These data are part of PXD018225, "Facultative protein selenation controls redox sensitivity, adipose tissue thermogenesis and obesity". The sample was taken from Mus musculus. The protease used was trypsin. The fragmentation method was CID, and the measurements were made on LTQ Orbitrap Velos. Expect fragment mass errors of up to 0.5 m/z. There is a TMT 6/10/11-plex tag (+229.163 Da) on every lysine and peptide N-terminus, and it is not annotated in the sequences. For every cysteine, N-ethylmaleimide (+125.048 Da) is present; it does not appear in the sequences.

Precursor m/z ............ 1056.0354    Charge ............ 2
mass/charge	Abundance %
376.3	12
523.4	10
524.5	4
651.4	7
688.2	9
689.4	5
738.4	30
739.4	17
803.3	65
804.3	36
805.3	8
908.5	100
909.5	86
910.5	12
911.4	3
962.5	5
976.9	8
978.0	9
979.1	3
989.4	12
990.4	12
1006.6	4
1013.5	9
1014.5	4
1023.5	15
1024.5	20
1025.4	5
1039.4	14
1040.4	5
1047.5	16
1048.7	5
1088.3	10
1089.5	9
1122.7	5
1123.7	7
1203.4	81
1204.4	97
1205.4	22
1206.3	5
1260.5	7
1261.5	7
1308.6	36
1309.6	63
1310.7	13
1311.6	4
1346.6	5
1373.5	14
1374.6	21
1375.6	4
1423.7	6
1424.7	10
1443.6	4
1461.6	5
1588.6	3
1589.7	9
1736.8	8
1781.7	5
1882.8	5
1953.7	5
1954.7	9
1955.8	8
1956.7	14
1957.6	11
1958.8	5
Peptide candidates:
1) TCEDWVDGISQFK (confident, 99%)
Molecular formula: C89[13C]8H145N19[15N]2O29S; Error: +5.5 ppm; Explained intensity: 46%; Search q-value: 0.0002; Protein match: Serine hydrolase BPHL (Bphl, Q8R164); Protein's organism: Mus musculus; Observed mass: 2110.056 Da
Assigned peaks: [(376.3, "y1"), (523.4, "y2"), (524.5, "y2 iso1"), (651.4, "y3"), (688.2, "b3"), (738.4, "y4"), (739.4, "y4 iso1"), (803.3, "b4"), (804.3, "b4 iso1"), (908.5, "y6"), (989.4, "b5"), (1006.6, "y7-NH3"), (1023.5, "y7"), (1088.3, "b6"), (1089.5, "b6 iso1"), (1122.7, "y8"), (1203.4, "b7"), (1260.5, "b8"), (1308.6, "y9"), (1373.5, "b9"), (1423.7, "y10"), (1443.6, "b10-NH3"), (1588.6, "b11")]